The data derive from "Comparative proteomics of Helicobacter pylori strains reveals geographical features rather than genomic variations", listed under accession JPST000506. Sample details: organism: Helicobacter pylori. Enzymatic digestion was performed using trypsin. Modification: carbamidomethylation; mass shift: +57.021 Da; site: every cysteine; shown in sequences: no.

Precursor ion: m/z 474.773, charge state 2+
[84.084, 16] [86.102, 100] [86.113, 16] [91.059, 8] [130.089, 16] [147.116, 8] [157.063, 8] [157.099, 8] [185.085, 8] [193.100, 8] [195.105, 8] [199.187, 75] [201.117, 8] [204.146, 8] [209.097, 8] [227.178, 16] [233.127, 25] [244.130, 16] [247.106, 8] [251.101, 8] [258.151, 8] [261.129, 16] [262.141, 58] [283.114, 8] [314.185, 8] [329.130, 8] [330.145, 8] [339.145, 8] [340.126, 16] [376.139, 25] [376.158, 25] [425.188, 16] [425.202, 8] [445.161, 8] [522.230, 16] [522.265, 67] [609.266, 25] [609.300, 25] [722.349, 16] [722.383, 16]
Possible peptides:
* IIISPYDK, 99%
Modifications: none | Formula: C45H73N9O13 | Matched intensity: 45% | Bond coverage: 6 of 7 | Observed mass: 947.531 Da | Residues whose order the peaks leave open: none
Peaks accounted for: 84.084 -> Imm-K-17, 130.089 -> y1-17, 147.116 -> y1, 199.187 -> a2, 227.178 -> b2, 244.130 -> y2-18, 262.141 -> y2, 376.158 -> int. PYD, 425.202 -> y3, 522.265 -> y4, 609.300 -> y5, 722.383 -> y6